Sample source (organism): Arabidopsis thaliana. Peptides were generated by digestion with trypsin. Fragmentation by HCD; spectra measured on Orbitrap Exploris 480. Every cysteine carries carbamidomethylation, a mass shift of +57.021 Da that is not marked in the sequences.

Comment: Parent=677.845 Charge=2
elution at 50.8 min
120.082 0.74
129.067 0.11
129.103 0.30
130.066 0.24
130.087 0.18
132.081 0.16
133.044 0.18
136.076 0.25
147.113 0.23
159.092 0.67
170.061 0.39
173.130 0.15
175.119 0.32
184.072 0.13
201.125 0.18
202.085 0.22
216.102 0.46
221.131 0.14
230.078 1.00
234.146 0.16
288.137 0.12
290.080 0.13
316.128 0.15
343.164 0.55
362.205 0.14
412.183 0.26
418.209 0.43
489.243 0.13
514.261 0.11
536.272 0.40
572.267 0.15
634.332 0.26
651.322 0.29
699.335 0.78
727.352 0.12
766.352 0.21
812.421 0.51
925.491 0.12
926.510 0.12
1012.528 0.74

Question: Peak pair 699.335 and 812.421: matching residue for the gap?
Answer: Observed difference: 113.086. Matching residue: leucine or isoleucine (L/I). Residue mass: 113.084.

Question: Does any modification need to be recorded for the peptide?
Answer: None to report.

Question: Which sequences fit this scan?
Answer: NDISLLYSSGASK, 0.99

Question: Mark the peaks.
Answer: {"129.067": "int. GA", "129.103": "y1-H2O", "130.087": "y1-NH3", "136.076": "imm(Y)", "147.113": "y1", "173.130": "int. IS-CO", "201.125": "int. IS", "202.085": "a2", "230.078": "b2", "234.146": "y2", "343.164": "b3", "362.205": "y4", "412.183": "b4-H2O", "536.272": "y6", "699.335": "y7", "812.421": "y8", "925.491": "y9", "1012.528": "y10"}